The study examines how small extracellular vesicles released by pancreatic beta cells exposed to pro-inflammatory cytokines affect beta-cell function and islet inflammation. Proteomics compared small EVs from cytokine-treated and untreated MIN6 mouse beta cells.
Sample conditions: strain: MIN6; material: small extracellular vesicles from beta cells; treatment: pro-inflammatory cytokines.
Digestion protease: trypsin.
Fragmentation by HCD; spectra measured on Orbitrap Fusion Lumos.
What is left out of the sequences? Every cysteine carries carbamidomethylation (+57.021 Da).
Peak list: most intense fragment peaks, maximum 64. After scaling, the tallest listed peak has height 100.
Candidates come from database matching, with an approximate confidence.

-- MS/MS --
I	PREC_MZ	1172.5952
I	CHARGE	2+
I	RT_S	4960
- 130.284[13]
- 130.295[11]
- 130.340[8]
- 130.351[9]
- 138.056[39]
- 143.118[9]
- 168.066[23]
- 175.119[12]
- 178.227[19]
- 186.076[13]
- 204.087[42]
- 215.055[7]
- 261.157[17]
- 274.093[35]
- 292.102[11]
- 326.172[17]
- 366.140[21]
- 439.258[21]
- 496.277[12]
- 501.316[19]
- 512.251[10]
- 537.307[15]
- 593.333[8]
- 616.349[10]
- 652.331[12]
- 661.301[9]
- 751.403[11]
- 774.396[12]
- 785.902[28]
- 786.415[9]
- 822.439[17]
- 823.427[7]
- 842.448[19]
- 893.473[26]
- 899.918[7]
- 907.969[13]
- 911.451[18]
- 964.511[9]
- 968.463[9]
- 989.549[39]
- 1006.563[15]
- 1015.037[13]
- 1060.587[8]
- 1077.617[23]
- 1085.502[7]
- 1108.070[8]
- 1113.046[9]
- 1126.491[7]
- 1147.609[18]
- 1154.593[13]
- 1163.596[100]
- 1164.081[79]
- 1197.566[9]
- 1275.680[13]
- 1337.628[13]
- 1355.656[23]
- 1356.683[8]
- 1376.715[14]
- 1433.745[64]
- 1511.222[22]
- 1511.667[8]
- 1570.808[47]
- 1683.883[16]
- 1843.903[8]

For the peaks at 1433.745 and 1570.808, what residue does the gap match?
The peaks are 137.063 apart, matching histidine (H) with residue mass 137.059.

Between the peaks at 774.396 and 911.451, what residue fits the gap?
The residue matching the gap of 137.055 is histidine (H), residue mass 137.059.

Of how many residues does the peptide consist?
20 amino acid residues.

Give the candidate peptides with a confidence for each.
EWTLMLHGTQSAPYIDQVVR
Probability: 0.99

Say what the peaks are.
175.119 = y1 | 501.316 = y4 | 616.349 = y5 | 989.549 = y8 | 1060.587 = y9 | 1147.609 = y10 | 1275.680 = y11 | 1376.715 = y12 | 1433.745 = y13 | 1570.808 = y14 | 785.902 = y14++ | 1683.883 = y15 | 842.448 = y15++ | 907.969 = y16++ | 964.511 = y17++ | 1015.037 = y18++ | 1108.070 = y19++ | 661.301 = b5 | 774.396 = b6 | 911.451 = b7 | 968.463 = b8 | 1197.566 = b10 | 1355.656 = b12 | 1843.903 = b16 | 512.251 = b4-H2O | 1337.628 = b12-H2O | 1163.596 = parent-H2O++ | 1164.081 = parent-NH3++